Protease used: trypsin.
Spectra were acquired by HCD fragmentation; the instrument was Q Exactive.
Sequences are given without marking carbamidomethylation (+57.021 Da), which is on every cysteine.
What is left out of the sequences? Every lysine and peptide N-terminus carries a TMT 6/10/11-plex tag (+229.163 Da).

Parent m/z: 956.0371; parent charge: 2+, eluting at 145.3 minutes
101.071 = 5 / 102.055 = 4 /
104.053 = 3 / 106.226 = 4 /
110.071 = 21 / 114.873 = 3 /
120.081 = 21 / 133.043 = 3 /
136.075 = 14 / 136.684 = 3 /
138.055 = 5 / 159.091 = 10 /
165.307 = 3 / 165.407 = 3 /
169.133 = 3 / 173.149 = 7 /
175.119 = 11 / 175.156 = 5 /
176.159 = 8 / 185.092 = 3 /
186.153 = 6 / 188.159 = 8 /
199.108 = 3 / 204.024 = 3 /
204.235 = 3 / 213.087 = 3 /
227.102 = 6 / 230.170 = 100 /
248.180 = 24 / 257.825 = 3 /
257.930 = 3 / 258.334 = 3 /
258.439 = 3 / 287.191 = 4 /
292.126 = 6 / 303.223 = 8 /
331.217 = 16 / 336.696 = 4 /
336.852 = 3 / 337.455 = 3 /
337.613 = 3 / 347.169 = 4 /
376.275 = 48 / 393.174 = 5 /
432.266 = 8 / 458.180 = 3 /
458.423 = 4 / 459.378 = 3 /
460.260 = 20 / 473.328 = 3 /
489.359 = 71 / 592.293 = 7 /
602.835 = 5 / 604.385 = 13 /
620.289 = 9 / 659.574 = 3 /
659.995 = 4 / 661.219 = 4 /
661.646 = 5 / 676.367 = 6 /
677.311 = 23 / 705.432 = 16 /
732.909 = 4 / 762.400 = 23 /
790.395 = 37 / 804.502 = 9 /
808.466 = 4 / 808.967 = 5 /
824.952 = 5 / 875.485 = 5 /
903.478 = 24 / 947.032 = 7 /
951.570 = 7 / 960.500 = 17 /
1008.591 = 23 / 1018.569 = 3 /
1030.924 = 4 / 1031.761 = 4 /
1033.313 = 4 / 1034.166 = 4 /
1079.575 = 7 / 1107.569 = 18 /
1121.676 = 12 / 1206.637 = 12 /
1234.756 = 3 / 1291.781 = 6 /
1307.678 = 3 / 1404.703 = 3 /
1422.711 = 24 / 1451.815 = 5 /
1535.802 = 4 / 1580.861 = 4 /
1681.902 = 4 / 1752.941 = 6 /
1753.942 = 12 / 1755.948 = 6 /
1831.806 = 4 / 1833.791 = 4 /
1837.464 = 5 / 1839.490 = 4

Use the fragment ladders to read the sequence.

A precursor at m/z 956.0371 with charge 2+ means a neutral mass of 1910.060 Da.

We read the y series from the C-terminus, starting from water plus a proton (19.018):
y1 376.275: +357.257 = K(+229.16)
y2 489.359: +113.084 = L/I
y3 604.385: +115.026 = D
y4 705.432: +101.047 = T
y5 804.502: +99.070 = V
y6 951.570: +147.068 = F
y7 1008.591: +57.021 = G
y8 1121.676: +113.085 = L/I
y9 1234.756: +113.080 = L/I
y10 1291.781: +57.025 = G
y11 1451.815: +160.034 = C(+57.02)
y12 1580.861: +129.046 = E
The gap from the last y ion to the whole peptide (MH+) is 330.21, which corresponds to T with the terminal +229.16

Reading the b ions from the N-terminus, with a proton (1.007) as the start:
b1 331.217: +330.210 = T with the terminal +229.16
b2 460.260: +129.043 = E
b3 620.289: +160.029 = C(+57.02)
b4 677.311: +57.022 = G
b5 790.395: +113.084 = L/I
b6 903.478: +113.083 = L/I
b7 960.500: +57.022 = G
b8 1107.569: +147.069 = F
b9 1206.637: +99.068 = V
b10 1307.678: +101.041 = T
b11 1422.711: +115.033 = D
b12 1535.802: +113.091 = L/I
Taking water and the last b ion from MH+ leaves 357.25 = K(+229.16)

The matched sequence, TECGLLGFVTDLK, has a theoretical mass of 1910.059 Da. These steps cannot tell L from I.

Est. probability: 99%
Peak labels: 102.055 imm(E) | 120.081 imm(F) | 133.043 imm(C(cam)) | 230.170 tag ion | 303.223 a1 | 331.217 b1 | 376.275 y1 | 432.266 a2 | 460.260 b2 | 489.359 y2 | 592.293 a3 | 604.385 y3 | 620.289 b3 | 677.311 b4 | 705.432 y4 | 762.400 a5 | 790.395 b5 | 804.502 y5 | 875.485 a6 | 903.478 b6 | 947.032 p-H2O^2 | 951.570 y6 | 960.500 b7 | 1008.591 y7 | 1079.575 a8 | 1107.569 b8 | 1121.676 y8 | 1206.637 b9 | 1234.756 y9 | 1291.781 y10 | 1307.678 b10 | 1404.703 b11-H2O | 1422.711 b11 | 1451.815 y11 | 1535.802 b12 | 1580.861 y12